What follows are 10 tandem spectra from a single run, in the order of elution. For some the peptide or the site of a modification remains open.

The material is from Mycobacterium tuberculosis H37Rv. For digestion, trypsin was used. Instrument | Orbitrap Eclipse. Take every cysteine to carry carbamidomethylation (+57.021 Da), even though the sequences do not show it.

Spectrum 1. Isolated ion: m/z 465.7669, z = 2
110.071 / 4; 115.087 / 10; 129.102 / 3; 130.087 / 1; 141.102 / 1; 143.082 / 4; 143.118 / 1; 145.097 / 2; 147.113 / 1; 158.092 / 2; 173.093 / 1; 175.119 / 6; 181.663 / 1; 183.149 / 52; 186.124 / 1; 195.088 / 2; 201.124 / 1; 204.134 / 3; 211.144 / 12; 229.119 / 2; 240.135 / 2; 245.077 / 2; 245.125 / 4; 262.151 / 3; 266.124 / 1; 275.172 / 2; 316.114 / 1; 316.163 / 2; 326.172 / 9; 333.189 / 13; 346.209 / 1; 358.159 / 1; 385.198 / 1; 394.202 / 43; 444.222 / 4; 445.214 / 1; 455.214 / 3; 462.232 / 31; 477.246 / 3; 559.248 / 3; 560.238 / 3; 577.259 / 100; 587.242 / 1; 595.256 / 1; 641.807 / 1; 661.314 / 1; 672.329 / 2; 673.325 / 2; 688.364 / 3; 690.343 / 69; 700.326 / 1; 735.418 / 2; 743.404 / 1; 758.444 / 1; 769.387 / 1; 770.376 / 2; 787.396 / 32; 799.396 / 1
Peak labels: 147.11 y1; 758.44 y8; 173.09 b2; 129.10 y1-H2O; 130.09 y1-NH3; 201.12 y2-NH3; 145.10 a2
Best candidate: TAAVVAAEAK, probability 0.45; or none of these, probability 0.55

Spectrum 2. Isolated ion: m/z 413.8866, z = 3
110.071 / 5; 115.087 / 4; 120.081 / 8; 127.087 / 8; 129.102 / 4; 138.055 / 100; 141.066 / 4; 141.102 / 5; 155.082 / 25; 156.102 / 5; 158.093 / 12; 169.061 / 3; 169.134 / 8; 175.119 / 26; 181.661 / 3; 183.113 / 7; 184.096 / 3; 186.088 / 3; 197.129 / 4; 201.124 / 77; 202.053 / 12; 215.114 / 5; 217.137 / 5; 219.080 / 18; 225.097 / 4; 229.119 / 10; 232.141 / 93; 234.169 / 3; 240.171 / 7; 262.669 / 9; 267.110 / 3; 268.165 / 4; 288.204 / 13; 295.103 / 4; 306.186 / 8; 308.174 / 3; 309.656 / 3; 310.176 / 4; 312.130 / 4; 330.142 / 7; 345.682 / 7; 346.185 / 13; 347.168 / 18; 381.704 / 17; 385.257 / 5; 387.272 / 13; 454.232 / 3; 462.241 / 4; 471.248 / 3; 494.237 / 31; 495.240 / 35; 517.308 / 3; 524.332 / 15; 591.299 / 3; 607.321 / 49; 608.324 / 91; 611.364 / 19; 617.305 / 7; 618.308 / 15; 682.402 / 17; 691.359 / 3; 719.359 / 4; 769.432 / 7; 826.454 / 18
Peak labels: 175.12 y1; 288.20 y2; 387.27 y3; 524.33 y4; 262.67 y4++; 611.36 y5; 306.19 y5++; 682.40 y6; 769.43 y7; 826.45 y8; 229.12 b2; 158.09 y1-NH3; 462.24 y9-NH3++; 201.12 a2; 330.14 int(ANGS); 110.07 imm H
Best candidate: DLANGSASHVLR, probability 0.99
Modified residues: none | Explained intensity: 28% | Backbone bonds with an ion: 9 of 11

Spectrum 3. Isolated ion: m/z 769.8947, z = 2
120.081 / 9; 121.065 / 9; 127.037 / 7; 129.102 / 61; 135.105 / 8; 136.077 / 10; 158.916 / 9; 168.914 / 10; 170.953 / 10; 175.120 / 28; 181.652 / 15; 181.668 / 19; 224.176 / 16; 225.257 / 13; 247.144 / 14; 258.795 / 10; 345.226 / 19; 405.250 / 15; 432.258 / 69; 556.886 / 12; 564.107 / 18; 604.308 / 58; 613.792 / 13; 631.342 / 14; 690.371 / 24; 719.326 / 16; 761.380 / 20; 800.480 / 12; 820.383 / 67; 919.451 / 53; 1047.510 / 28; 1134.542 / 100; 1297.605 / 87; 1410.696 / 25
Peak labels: 175.12 y1; 345.23 y3; 432.26 y4; 604.31 y6; 820.38 y8; 919.45 y9; 1047.51 y10; 1134.54 y11; 1297.61 y12; 1410.70 y13; 405.25 b3; 224.18 b2-H2O; 761.38 parent-NH3++; 136.08 imm Y
Best candidate: KLYSQVTDGDSGLR, probability 0.99
Modified residues: none | Explained intensity: 66% | Backbone bonds with an ion: 10 of 13 | Organism: Mycobacterium tuberculosis

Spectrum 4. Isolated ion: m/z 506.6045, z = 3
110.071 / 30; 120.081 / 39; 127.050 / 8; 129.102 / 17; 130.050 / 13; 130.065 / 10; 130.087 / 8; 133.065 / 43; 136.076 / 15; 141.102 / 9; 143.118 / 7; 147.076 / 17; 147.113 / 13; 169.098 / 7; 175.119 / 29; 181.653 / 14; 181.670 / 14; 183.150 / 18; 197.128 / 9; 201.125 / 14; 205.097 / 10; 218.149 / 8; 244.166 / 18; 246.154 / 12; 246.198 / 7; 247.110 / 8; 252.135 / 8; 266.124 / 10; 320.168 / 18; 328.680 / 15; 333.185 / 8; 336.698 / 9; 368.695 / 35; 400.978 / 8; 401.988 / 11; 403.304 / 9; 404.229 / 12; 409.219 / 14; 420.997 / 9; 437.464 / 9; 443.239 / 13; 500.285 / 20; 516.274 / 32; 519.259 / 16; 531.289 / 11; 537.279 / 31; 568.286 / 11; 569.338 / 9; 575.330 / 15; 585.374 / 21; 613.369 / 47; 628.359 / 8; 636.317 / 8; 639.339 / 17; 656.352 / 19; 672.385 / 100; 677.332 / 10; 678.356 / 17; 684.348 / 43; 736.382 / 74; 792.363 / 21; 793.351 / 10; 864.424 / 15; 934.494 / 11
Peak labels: 147.11 y1; 218.15 y2; 404.23 y3; 519.26 y4; 677.33 y6; 792.36 y7; 500.29 b4; 613.37 b5; 129.10 y1-H2O; 130.09 y1-NH3; 201.13 y2-NH3; 585.37 a5
Best candidate: IRETLIDGTDWAK, probability 0.90
Modified residues: none | Explained intensity: 18% | Backbone bonds with an ion: 8 of 12 | Organism: Mycobacterium tuberculosis
Likely interfering peptide: VTHAQFVPAM(+15.99)FVR/3 at m/z 506.94, with 175.12 y1; 409.22 b4; 537.28 b5; 684.35 b6; 736.38 y6

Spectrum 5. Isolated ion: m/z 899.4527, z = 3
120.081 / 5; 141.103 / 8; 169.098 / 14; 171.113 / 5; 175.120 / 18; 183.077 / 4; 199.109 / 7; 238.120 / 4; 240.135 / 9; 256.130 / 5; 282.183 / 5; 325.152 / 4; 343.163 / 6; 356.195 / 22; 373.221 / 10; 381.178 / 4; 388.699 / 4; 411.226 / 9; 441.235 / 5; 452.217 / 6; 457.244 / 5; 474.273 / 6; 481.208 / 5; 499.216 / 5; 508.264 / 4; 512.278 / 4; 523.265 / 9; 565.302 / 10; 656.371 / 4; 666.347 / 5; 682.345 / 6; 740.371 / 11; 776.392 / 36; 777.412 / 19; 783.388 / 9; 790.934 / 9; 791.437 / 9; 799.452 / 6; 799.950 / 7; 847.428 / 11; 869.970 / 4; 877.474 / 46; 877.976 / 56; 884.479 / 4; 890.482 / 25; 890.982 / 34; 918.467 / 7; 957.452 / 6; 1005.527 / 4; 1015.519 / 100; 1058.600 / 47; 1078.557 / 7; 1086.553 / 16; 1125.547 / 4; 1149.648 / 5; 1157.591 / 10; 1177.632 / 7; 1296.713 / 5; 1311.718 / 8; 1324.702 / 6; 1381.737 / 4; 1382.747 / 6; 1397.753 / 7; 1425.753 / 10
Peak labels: 175.12 y1; 776.39 y8; 388.70 y8++; 847.43 y9; 918.47 y10; 1015.52 y11; 508.26 y11++; 1086.55 y12; 1157.59 y13; 343.16 b4; 957.45 b10; 1125.55 b12; 325.15 b4-H2O; 499.22 b6-H2O; 238.12 int(SPA-H2O); 240.14 int(AAP); 256.13 int(SPA); 282.18 int(PAL); 411.23 int(PALE); 441.24 int(PELT)
Best candidate: SSPASSPELTPALEATAAPAAPSGASTTR, probability 0.90
Modified residues: none | Explained intensity: 35% | Backbone bonds with an ion: 10 of 28 | Organism: Mycobacterium tuberculosis

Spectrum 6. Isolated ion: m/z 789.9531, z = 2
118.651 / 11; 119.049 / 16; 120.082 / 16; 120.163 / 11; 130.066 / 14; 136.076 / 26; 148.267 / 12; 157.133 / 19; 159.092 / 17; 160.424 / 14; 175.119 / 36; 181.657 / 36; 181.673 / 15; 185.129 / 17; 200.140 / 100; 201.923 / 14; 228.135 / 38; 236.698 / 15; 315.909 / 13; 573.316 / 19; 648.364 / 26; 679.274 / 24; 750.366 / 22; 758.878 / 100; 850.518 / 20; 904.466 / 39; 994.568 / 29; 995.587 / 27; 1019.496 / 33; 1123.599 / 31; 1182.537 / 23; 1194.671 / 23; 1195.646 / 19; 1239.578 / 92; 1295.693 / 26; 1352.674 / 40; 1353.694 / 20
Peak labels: 175.12 y1; 850.52 y8; 994.57 y10; 1123.60 y11; 1194.67 y12; 1295.69 y13; 648.36 y13++; 185.13 b2; 573.32 b12-H2O++; 157.13 a2
Best candidate: ALVTAESGHALLLGAR, probability 0.90
Modified residues: none | Explained intensity: 23% | Backbone bonds with an ion: 7 of 15 | Organism: Mycobacterium tuberculosis

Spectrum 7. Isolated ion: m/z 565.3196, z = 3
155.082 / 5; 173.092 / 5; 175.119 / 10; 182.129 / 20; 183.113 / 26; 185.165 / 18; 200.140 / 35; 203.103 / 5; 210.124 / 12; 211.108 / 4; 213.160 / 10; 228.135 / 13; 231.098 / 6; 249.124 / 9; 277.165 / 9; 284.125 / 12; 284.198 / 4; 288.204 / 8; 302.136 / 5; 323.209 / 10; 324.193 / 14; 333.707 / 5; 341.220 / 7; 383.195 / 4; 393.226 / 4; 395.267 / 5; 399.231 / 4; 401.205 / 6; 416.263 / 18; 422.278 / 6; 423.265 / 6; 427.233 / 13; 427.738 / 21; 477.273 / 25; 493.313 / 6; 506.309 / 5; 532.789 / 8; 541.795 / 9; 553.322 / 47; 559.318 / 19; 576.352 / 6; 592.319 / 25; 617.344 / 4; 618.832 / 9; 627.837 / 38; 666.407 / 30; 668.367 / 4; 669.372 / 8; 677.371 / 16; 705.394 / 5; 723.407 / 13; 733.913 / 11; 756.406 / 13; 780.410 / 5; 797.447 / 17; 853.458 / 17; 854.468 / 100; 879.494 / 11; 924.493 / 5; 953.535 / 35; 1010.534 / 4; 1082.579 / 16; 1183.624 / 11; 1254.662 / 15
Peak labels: 175.12 y1; 288.20 y2; 416.26 y3; 553.32 y4; 277.17 y4++; 666.41 y5; 333.71 y5++; 797.45 y6; 399.23 y6++; 854.47 y7; 427.74 y7++; 953.54 y8; 477.27 y8++; 1082.58 y9; 541.80 y9++; 1183.62 y10; 592.32 y10++; 1254.66 y11; 627.84 y11++; 677.37 y12++; 733.91 y13++; 228.14 b2; 341.22 b3; 532.79 y9-H2O++; 618.83 y11-H2O++; 668.37 y12-H2O++; 210.12 b2-H2O; 211.11 b2-NH3; 323.21 b3-H2O; 324.19 b3-NH3; 422.28 b4-H2O; 423.27 b4-NH3; 493.31 b5-H2O; 723.41 b7-H2O; 879.49 b9-H2O; 1010.53 b10-H2O; 200.14 a2; 559.32 parent-H2O+++; 155.08 int(AT-H2O); 173.09 int(AT); 185.17 int(VL-CO); 203.10 int(TE-CO); 213.16 int(VL); 231.10 int(TE); 284.13 int(ATE-H2O); 284.20 int(LVA); 302.14 int(ATE); 401.21 int(VATE)
Best candidate: QVLVATEVGMLHQLR, probability 0.99
Modified residues: none | Explained intensity: 83% | Backbone bonds with an ion: 13 of 14 | Organism: Mycobacterium tuberculosis

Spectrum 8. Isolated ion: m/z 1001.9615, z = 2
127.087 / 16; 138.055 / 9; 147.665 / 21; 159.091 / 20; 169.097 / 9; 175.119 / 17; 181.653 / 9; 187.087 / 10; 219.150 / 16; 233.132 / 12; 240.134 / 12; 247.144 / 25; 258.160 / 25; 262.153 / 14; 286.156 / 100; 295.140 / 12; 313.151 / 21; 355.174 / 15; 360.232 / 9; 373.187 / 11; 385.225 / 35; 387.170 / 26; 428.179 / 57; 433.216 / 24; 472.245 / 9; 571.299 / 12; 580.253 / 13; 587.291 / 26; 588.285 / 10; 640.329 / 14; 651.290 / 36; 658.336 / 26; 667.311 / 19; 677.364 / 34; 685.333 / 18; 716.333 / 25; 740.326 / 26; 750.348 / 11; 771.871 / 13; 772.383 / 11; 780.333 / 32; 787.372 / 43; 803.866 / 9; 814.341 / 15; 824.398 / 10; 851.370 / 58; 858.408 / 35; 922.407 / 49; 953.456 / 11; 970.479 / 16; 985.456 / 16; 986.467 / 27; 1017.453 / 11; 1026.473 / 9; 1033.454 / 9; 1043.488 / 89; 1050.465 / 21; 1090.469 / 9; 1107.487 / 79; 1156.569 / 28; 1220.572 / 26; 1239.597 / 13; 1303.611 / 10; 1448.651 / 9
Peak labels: 175.12 y1; 677.36 y5; 824.40 y6; 247.14 b2; 360.23 b3; 1448.65 y12-CH4SO; 219.15 a2
Best candidate: VFIMGDCDQLM(+15.99)PEYLR, probability 0.85; or none of these, probability 0.15
Modified residues: oxidation on M11 | Explained intensity: 8% | Backbone bonds with an ion: 5 of 15 | Organism: Mycobacterium tuberculosis
Likely interfering peptide: VWVWSPTNPGASDPAAM(+15.99)IGQAAEAM(+15.99)GNSR/3 at m/z 1001.80, with 262.15 y2; 286.16 b2; 385.23 b3; 433.22 y4; 571.30 b4; 580.25 y5; 651.29 y6; 658.34 b5; 780.33 y7; 851.37 y8; 922.41 y9; 970.48 b8; 1050.47 y10; 1107.49 y11; 1220.57 y12

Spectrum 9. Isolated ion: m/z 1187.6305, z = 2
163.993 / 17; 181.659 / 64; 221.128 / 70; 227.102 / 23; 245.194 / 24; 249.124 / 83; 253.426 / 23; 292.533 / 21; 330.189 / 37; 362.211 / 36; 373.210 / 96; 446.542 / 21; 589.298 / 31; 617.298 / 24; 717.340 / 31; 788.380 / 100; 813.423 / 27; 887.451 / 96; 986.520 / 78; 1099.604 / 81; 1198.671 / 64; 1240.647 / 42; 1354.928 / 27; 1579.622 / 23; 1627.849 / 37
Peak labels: 373.21 y3; 717.34 y6; 788.38 y7; 887.45 y8; 986.52 y9; 1099.60 y10; 1198.67 y11; 1627.85 y15; 249.12 b2; 362.21 b3; 617.30 b6-NH3; 221.13 a2; 227.10 int(PE)
Best candidate: TFITNGINSDLVIVVAQTDPEK, probability 0.90
Modified residues: none | Explained intensity: 70% | Backbone bonds with an ion: 10 of 21 | Organism: Mycobacterium tuberculosis

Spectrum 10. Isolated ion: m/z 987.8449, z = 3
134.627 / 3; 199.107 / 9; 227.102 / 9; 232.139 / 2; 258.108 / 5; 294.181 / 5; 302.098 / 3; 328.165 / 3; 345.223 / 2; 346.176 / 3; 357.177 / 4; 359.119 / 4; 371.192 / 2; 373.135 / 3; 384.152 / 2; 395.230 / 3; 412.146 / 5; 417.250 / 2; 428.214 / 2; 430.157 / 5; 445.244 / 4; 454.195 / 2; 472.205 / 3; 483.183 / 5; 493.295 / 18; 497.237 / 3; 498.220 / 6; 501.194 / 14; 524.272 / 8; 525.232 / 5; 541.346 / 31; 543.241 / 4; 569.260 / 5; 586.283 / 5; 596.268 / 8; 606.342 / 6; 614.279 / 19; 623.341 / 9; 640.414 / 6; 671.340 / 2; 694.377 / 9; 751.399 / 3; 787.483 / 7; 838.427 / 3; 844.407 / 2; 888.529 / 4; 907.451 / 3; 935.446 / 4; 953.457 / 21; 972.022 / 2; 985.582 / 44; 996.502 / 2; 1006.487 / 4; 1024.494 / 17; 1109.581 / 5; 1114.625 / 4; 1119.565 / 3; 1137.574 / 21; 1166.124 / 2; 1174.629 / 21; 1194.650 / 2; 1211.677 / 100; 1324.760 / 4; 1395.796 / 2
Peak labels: 232.14 y2; 345.22 y3; 541.35 y5; 640.41 y6; 787.48 y7; 888.53 y8; 985.58 y9; 493.30 y9++; 1114.63 y10; 1211.68 y11; 606.34 y11++; 1324.76 y12; 1395.80 y13; 1174.63 y23++; 359.12 b4; 430.16 b5; 501.19 b6; 614.28 b7; 907.45 b10; 1194.65 y11-NH3; 1166.12 y23-NH3++; 412.15 b5-H2O; 483.18 b6-H2O; 596.27 b7-H2O; 586.28 a7; 199.11 int(PT); 227.10 int(PE); 258.11 int(DAA); 294.18 int(PPV); 302.10 int(ADD); 328.17 int(PTF-H2O); 346.18 int(PTF); 357.18 int(EVAG); 371.19 int(DAAL); 373.14 int(ADDA); 395.23 int(PPVT); 445.24 int(PTFV); 524.27 int(PPVTE); 623.34 int(PPVTEV); 671.34 int(PEPTFV)
Best candidate: GADDAALPPVTEVAGSDALPEPTFVPVLGR, probability 0.99
Modified residues: none | Explained intensity: 75% | Backbone bonds with an ion: 16 of 29 | Organism: Mycobacterium tuberculosis